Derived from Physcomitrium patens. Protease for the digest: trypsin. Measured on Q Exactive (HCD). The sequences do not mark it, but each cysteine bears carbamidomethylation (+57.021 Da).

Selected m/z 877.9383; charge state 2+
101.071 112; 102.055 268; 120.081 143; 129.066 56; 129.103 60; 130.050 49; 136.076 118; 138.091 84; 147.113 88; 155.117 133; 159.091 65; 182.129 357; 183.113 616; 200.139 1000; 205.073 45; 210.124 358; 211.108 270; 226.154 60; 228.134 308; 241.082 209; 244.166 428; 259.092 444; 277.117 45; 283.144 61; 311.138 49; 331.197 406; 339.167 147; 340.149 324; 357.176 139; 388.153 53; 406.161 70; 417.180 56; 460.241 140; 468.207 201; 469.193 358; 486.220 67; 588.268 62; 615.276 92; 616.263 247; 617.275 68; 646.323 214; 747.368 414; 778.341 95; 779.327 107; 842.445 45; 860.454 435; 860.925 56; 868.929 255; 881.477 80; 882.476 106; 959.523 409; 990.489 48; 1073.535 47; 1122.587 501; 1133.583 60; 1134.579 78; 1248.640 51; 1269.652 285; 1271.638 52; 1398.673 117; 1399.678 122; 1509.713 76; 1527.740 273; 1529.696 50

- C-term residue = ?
  Lysine (K)

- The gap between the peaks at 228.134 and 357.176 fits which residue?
  The gap equals 129.042 and corresponds to glutamate (E), which has a residue mass of 129.043.

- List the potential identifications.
  QVEEFYVITWESPK
ID confidence: 99%
Not ruled out: nothing close

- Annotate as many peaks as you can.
  a2 200.139; y9 1122.587; internal EE 259.092; y7 860.454; y2 244.166; y6 747.368; y8 959.523; y3 331.197; b2-H2O 210.124; b4-NH3 469.193; b3-NH3 340.149; b2 228.134; y10 1269.652; y12 1527.740; b2-NH3 211.108; imm. E 102.055; precursor-H2O++ 868.929; b5-NH3 616.263; y5 646.323; internal EE-H2O 241.082; b4-H2O 468.207; b3-H2O 339.167; imm. F 120.081; y4 460.241; b3 357.176; imm. Y 136.076; a1 101.071; b6-NH3 779.327; b6-H2O 778.341; b5-H2O 615.276; y1 147.113; y12-H2O 1509.713; internal EEF 406.161; b4 486.220; imm. W 159.091; internal FY-CO 283.144; y1-H2O 129.103; y2-H2O 226.154; internal TWE 417.180; internal EEF-H2O 388.153; internal FY 311.138; b8-H2O 990.489; y7-H2O 842.445; internal EF 277.117

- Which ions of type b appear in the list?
  b2, b3 and b4.